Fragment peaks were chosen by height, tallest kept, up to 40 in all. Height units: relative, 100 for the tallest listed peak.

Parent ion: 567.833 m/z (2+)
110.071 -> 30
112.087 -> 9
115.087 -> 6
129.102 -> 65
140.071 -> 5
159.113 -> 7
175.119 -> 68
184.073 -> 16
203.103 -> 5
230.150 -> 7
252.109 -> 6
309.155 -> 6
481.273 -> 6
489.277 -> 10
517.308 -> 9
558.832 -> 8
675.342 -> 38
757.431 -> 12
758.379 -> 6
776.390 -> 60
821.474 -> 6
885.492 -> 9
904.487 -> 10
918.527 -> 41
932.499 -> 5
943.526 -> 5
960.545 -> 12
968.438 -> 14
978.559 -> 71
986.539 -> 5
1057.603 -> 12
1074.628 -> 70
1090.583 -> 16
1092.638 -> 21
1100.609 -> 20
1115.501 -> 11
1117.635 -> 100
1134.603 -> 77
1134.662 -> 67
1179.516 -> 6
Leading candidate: HNRSPLVRR, probability 85%; or another sequence or form, probability 15%
Mods: none; Bonds covered: 2 of 8; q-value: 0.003; Protein: Alpha-N-acetylglucosaminidase (NAGLU, P54802); Measured neutral mass: 1133.651 Da; Residues the ladder does not order: H1-N2, R3-R8
Matched peaks:
| m/z | ion |
|---|---|
| 110.071 | immonium H |
| 112.087 | immonium R-NH3 |
| 175.119 | y1 |
| 252.109 | b2 |
| 558.832 | precursor-H2O 2+ |
| 943.526 | b8-NH3 |
| 960.545 | b8 |
| 1134.662 | precursor |
Probably mixed in: ETKTGELNSR/2 at m/z 567.79, with y4 489.277, y6 675.342, y7 776.390, y8 904.487

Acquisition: The origin of the sample is Homo sapiens. Sample conditions: material: lung tumor tissue; clinical group: non-small cell lung carcinoma; extract: MHC class I immunoprecipitation (W6/32), eluted peptides. Which protease was used? None; the peptides were measured undigested. Acquired on orbitrap.